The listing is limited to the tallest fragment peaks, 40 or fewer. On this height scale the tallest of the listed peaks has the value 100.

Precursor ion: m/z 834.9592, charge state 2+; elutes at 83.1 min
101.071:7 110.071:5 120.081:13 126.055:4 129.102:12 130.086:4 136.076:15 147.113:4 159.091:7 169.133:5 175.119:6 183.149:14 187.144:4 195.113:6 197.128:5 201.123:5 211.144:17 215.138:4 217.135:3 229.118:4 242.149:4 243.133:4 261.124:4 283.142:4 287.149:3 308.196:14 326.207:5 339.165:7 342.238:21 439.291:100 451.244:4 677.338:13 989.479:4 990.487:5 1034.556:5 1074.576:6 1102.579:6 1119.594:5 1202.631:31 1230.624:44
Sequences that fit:
1. FRFPEPSQLQPPIL (90%)
Formula: C80H121N19O20; Precursor error: +0.2 ppm; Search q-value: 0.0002; Observed mass: 1667.904 Da; Order not shown by the fragments: F1-F3, P4-E5, P6-Q8, L9-Q10, P12-L14
Matched peaks: 101.071 imm Q; 120.081 imm F; 183.149 int. PI-CO; 195.113 int. PP; 211.144 int. PI; 242.149 int. QL; 287.149 b2-NH3; 308.196 int. PPI; 342.238 y3; 439.291 y4; 451.244 b3; 677.338 b5; 989.479 b8; 990.487 b8 iso1; 1202.631 a10; 1230.624 b10

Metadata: This one is from Drosophila melanogaster. Proteolysis was carried out with trypsin. For these measurements the instrument was Q Exactive and fragmentation was done by HCD.